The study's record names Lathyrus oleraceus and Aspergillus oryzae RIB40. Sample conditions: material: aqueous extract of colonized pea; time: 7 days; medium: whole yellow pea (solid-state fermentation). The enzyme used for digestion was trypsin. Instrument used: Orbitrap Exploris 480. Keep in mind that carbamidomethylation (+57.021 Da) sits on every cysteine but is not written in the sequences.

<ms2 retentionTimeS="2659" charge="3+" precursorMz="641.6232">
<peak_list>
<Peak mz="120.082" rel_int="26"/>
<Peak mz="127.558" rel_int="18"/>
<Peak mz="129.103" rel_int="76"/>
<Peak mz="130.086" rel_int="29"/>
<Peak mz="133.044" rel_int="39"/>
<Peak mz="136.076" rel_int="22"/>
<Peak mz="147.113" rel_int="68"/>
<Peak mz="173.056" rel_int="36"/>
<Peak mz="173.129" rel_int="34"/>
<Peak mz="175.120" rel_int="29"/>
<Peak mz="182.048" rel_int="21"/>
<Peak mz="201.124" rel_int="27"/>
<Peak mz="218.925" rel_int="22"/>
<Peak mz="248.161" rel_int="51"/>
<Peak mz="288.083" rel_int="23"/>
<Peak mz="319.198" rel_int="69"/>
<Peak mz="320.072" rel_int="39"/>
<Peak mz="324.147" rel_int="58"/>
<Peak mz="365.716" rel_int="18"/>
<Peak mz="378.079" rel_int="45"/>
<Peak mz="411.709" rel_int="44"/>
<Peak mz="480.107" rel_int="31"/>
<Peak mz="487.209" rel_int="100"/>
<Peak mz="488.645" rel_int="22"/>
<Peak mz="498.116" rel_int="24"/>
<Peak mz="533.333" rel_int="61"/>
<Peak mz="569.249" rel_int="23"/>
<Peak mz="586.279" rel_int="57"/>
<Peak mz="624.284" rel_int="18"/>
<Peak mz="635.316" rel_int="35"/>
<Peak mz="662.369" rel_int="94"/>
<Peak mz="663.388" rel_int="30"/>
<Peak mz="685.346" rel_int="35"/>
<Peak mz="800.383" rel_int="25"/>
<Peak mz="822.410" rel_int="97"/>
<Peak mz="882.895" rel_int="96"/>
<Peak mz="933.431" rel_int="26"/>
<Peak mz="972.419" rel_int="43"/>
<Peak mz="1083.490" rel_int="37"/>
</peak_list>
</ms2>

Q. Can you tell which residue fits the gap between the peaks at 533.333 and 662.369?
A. The interval measures 129.036 and matches glutamate (E), residue mass 129.043.

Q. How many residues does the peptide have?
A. Length: 16 residues.

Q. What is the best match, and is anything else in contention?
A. WHYVVDGDECETIATK
How sure: 99%
Not ruled out: none

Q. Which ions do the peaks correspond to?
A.
- 147.113: y1
- 248.161: y2
- 319.198: y3
- 533.333: y5
- 662.369: y6
- 822.410: y7
- 411.709: y7^2
- 324.147: b2
- 487.209: b3
- 586.279: b4
- 685.346: b5
- 800.383: b6
- 972.419: b8
- 129.103: y1-18
- 130.086: y1-17
- 933.431: y8-18
- 173.056: internal DG
- 288.083: internal DGD
- 133.044: immonium C(cam)
- 136.076: immonium Y

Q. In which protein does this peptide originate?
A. DNA, SC103 (AO090103000216, Q2TYJ8, Aspergillus oryzae), residues 227 to 242.

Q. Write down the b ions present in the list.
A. b2, b3, b4, b5, b6 and b8.